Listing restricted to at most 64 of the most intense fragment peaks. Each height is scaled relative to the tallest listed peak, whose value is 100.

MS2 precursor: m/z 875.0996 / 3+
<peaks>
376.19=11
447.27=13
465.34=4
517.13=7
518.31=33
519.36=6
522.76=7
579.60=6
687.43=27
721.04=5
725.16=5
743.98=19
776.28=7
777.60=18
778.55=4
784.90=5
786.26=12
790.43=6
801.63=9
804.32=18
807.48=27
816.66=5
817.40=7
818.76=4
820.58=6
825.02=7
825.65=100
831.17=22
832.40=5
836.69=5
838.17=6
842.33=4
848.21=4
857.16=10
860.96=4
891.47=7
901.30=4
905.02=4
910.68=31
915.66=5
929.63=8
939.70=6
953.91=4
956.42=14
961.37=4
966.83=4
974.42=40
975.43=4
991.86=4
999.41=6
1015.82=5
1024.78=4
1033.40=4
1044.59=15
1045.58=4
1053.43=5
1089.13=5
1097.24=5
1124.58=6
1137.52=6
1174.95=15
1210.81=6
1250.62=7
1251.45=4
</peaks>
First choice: TDDEDDIGIYISEIDPNSIAAK(+229.16) (0.99)
PTMs: a TMT 6/10/11-plex tag on K22; Theoretical neutral mass: 2622.2751 Da; Precursor mass error: +0.7 ppm; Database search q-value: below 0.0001; Protein match: E3 ubiquitin-protein ligase PDZRN3 (PDZRN3, Q9UPQ7); Protein positions: 439-460
Assigned peaks: 825.65 -> y13(2+), 974.42 -> b9, 518.31 -> y3, 910.68 -> y15(2+), 687.43 -> y11(2+), 743.98 -> y12(2+), 804.32 -> b7, 1044.59 -> y8, 956.42 -> b9-H2O, 447.27 -> y2, 786.26 -> b7-H2O, 376.19 -> y1, 929.63 -> y7, 1250.62 -> b11, 790.43 -> b14(2+), 1124.58 -> b21(2+), 1137.52 -> b10, 519.36 -> y3+i, 1089.13 -> b20(2+), 1251.45 -> b11+i, 1045.58 -> y8+i, 975.43 -> b9+i, 1024.78 -> y17(2+)

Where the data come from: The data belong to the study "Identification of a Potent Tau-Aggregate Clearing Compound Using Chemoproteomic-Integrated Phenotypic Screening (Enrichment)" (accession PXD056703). Sample organism: Homo sapiens. The sample: strain: SH-SY5Y; material: cell lysate; extract: streptavidin enrichment of probe-labelled proteins. Digested with trypsin. Instrument used: Orbitrap Fusion Lumos. Fragmentation used: CID. Fragment tolerance: 0.5 m/z.